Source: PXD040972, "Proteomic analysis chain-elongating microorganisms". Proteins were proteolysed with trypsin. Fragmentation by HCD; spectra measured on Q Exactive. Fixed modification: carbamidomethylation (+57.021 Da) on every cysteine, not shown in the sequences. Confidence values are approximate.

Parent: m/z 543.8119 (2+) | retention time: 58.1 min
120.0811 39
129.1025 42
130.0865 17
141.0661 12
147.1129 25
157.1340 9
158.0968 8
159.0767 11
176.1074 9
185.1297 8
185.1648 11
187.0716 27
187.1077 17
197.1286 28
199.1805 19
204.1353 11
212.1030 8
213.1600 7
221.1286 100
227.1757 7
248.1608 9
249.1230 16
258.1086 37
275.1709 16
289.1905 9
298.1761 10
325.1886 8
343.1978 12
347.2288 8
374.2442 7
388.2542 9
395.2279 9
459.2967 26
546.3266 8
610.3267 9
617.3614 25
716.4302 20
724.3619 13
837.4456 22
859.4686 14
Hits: {"ADALVASALAGK": "confident"}
PTMs: none | Monoisotopic mass: 1085.6081 Da | Precursor error: +1.1 ppm | Matched intensity: 44% | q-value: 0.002 | Cleavage: one end was not made by the enzyme
Fragment ions:
147.11 → y1
204.14 → y2
275.17 → y3
388.25 → y4
459.30 → y5
546.33 → y6
617.36 → y7
716.43 → y8
187.07 → b2
258.11 → b3
129.10 → y1-H2O
130.09 → y1-NH3
187.11 → y2-NH3
610.33 → b7-H2O
159.08 → a2
343.20 → int ASAL